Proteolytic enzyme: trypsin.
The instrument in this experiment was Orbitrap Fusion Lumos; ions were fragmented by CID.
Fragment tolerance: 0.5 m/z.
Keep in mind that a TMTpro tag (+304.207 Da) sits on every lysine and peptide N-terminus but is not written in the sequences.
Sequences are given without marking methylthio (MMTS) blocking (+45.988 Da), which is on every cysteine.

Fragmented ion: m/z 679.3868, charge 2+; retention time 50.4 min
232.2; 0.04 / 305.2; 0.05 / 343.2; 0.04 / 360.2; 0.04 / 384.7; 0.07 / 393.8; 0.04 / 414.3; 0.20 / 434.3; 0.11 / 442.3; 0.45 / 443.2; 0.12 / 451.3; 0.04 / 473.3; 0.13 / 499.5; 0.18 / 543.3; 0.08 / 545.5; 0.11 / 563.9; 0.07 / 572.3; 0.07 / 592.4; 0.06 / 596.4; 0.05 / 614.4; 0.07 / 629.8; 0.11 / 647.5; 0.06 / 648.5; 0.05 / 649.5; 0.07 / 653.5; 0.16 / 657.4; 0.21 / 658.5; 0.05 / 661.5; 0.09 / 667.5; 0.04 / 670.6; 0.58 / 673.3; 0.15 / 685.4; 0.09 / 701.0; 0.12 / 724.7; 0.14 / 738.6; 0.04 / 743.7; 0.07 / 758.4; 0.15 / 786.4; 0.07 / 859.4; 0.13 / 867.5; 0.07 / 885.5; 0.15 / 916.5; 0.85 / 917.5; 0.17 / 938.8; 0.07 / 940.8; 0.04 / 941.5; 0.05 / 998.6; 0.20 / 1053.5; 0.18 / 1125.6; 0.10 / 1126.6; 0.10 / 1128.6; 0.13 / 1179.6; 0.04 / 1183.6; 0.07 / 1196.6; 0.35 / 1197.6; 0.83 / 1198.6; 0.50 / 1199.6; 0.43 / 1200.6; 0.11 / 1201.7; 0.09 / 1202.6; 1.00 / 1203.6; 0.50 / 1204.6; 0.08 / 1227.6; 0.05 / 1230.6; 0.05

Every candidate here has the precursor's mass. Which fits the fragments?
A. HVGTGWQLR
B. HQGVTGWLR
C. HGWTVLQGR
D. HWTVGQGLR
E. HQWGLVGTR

C

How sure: almost certain
Fragment annotation:
- y8, 916.5
- prec-H2O^2, 670.6
- b1, 442.3
- a3, 657.4
- a1, 414.3
- b6, 998.6
- y8 M+1, 917.5
- b5, 885.5
- y6, 673.3
- a4, 758.4
- y7, 859.4
- y4, 473.3
- b1 M+1, 443.2
- b7, 1126.6
- b3, 685.4
- b4, 786.4
- b8, 1183.6
- b5-H2O, 867.5
- y5, 572.3
- b3-H2O, 667.5
- y2, 232.2
- y3, 360.2
- y3-NH3, 343.2